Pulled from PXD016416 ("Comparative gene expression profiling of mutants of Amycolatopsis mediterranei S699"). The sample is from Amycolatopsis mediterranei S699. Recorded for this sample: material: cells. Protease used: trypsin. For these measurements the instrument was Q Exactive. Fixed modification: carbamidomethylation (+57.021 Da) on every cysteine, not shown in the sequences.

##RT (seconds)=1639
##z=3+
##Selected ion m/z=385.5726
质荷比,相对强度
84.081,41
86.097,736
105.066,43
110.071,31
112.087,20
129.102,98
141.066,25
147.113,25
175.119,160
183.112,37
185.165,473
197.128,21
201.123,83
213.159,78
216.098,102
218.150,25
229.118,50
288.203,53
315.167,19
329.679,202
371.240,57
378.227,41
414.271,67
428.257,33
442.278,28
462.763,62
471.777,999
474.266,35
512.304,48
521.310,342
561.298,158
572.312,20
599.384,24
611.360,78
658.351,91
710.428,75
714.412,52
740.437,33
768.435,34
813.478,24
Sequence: LVSQVTRPVR (0.99)
Modifications: none; Elemental formula: C50H91N17O14; Theoretical neutral mass: 1153.6931 Da; Error: +2.4 ppm; Intensity explained: 72%; Cleavages seen: 4 of 9; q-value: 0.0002; Protein: [acyl-carrier-protein] S-malonyltransferase (RAM_10685, A0A9R0NU48); Precursor neutral mass: 1153.696 Da; Stretches of unproven order: S3-R7, P8-V9
Peak assignments: 86.097 imm. L/I, 112.087 imm. R-NH3, 175.119 y1, 183.112 internal VT-H2O, 185.165 a2, 197.128 internal PV, 201.123 internal VT, 213.159 b2, 216.098 internal SQ, 315.167 internal VSQ, 371.240 y3, 471.777 y8++, 512.304 y9-H2O++, 521.310 y9++, 611.360 y5-NH3, 710.428 y6-NH3